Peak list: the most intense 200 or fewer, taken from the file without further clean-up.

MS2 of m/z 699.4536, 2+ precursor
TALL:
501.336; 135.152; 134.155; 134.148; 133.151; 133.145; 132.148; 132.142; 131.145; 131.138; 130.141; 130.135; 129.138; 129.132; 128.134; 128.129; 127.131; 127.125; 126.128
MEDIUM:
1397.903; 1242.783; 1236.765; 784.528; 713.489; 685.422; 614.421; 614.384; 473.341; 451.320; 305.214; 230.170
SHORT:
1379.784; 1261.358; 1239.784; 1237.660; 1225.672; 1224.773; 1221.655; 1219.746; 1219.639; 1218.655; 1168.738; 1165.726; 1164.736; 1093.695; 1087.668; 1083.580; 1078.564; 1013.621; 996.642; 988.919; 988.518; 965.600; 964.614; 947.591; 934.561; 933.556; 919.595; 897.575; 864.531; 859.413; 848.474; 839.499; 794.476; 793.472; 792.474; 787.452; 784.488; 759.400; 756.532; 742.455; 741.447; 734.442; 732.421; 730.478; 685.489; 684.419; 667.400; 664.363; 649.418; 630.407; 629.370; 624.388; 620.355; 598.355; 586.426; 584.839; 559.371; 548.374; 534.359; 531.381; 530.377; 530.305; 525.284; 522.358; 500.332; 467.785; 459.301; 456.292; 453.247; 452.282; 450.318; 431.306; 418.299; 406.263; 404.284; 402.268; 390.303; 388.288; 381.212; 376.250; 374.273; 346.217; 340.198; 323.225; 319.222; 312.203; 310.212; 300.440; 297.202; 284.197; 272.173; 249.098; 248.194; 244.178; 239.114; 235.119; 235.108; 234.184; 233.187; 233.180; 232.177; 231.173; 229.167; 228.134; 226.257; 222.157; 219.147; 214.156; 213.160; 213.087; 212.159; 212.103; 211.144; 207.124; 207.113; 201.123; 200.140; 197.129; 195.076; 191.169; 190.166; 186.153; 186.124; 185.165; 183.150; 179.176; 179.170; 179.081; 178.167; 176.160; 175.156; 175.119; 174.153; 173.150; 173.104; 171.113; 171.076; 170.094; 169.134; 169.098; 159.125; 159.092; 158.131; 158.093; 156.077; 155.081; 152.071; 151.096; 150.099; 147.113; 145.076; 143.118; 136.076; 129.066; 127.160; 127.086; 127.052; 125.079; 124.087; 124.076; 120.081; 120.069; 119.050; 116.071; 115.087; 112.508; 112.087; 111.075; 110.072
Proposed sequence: (tmtpro)-PVIVAYK(tmtpro) - 99%
Mods: a TMTpro tag on the N-terminus and a TMTpro tag on K7
Chemical formula: C55[13C]14H114N10[15N]4O15
Calculated monoisotopic mass: 1396.8939 Da
Share of listed intensity explained: 88%
Backbone bonds with an ion: 6 of 6
Matched peaks:
132.148: reporter ion
127.131: reporter ion
128.134: reporter ion
126.128: reporter ion
128.129: reporter ion
129.132: reporter ion
130.141: reporter ion
134.155: reporter ion
127.125: reporter ion
129.138: reporter ion
132.142: reporter ion
133.151: reporter ion
130.135: reporter ion
131.138: reporter ion
131.145: reporter ion
133.145: reporter ion
134.148: reporter ion
135.152: reporter ion
501.336: b2
614.421: b3
713.489: b4
685.422: y3
451.320: y1
305.214: intact tag
473.341: a2
1397.903: parent
614.384: y2
784.528: b5
784.488: y4
586.426: a3
897.575: y5
947.591: b6
136.076: immonium Y
374.273: a1
919.595: a6
185.165: internal VI-CO
996.642: y6
284.197: internal IVA
402.268: b1
213.160: internal VI
756.532: a5
207.113: internal AY-CO
235.108: internal AY
171.113: internal VA
143.118: internal VA-CO

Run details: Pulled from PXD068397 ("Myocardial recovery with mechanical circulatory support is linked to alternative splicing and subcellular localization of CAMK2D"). The sample material stems from Homo sapiens. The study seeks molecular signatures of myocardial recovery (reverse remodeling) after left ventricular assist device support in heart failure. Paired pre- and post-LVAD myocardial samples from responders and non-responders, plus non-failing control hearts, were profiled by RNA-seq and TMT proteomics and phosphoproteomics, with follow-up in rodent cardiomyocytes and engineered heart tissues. The sample was digested using trypsin. Instrument for these spectra: Q Exactive HF-X. These are deconvoluted peaks, so an ion of higher charge, the precursor included, can appear at its 1+ m/z.